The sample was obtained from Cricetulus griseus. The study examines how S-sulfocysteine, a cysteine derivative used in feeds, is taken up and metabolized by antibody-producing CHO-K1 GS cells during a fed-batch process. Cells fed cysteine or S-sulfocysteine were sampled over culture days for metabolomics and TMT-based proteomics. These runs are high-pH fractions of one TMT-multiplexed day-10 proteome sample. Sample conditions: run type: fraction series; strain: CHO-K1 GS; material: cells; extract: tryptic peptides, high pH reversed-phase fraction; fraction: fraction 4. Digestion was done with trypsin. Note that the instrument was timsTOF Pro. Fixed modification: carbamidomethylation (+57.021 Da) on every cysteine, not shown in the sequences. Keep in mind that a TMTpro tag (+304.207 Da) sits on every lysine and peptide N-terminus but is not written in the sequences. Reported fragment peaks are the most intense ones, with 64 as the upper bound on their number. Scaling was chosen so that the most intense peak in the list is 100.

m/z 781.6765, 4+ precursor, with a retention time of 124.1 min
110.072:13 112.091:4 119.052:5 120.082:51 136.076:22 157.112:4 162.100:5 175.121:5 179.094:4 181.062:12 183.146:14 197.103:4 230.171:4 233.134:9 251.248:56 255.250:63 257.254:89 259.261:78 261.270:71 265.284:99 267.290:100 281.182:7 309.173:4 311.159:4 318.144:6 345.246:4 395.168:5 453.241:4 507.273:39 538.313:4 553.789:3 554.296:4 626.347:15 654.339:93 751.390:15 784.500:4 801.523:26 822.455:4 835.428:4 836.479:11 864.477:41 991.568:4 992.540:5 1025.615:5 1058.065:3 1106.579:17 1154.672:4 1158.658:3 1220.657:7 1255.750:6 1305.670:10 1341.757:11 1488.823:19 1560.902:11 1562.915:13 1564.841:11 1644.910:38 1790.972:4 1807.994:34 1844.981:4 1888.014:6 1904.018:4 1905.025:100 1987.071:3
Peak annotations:
- 175.121: y1 +R
- 801.523: y4 +PKP
- 1025.615: y6 +SH
- 1341.757: y9 +STQ
- 1488.823: y10 +F
- 1644.910: y12 +GV
- 1807.994: y13 +Y
- 1905.025: y14 +P
- 507.273: b2 +SD
- 654.339: b3 +F
- 751.390: b4 +P
- 864.477: b5 +I
- 992.540: b6 +Q
- 1106.579: b7 +N
- 784.500: y4-NH3
- 1888.014: y14-NH3
- 1058.065: y16-NH3^2+
- 626.347: a3
- 836.479: a5
- 318.144: PYG internal
- 110.072: imm H
- 120.082: imm F
- 136.076: imm Y
Top candidate: SDFPIQNLPYGVFSTQSHPKPR (near certain, 99%)
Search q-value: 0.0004 | Cleavage: one end was not made by the enzyme | Order taken from the database: S1-D2, G11-V12, S14-Q16, S17-H18, P19-P21